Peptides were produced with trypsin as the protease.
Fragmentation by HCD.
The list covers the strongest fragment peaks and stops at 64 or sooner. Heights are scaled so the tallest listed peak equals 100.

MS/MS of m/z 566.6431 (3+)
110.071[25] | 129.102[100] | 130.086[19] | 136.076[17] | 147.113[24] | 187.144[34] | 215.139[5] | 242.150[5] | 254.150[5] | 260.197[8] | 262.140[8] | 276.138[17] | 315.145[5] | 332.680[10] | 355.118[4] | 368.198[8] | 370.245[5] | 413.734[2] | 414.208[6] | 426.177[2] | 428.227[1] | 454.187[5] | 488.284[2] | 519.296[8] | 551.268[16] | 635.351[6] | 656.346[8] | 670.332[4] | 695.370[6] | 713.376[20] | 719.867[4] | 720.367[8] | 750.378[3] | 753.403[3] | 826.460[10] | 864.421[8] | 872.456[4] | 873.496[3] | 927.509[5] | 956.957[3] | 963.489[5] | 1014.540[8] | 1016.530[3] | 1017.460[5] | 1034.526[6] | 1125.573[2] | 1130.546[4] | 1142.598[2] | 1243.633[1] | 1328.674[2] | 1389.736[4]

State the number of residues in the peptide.
The peptide is 14 residues long.

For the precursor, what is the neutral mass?
Evaluating 3 × (m/z − 1.00728) gives 1696.907 Da.

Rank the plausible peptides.
1. KLQWQSTLGHC[Carbamidomethyl]VLK | high, 99%

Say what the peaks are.
147.113  y1
260.197  y2
519.296  y4
713.376  y6
826.460  y7
413.734  y7^2
927.509  y8
1014.540  y9
1142.598  y10
1328.674  y11
370.245  b3
872.456  b7
670.332  b11^2
719.867  b12^2
129.102  y1-H2O
130.086  y1-NH3
1125.573  y10-NH3
753.403  b6-H2O
355.118  internal GHC[Carbamidomethyl]
428.227  internal LQW
454.187  internal GHC[Carbamidomethyl]V
110.071  imm(H)

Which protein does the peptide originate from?
Cullin-4B (CUL4B, Q13620), residues 720 to 733.

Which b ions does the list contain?
b3, b7, b11 and b12.

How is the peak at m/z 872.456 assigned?
Identity of m/z 872.456: b7 - the first 7 residues (KLQWQST), charge 1+.

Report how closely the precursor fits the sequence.
Expected m/z 566.6434; deviation -0.5 ppm.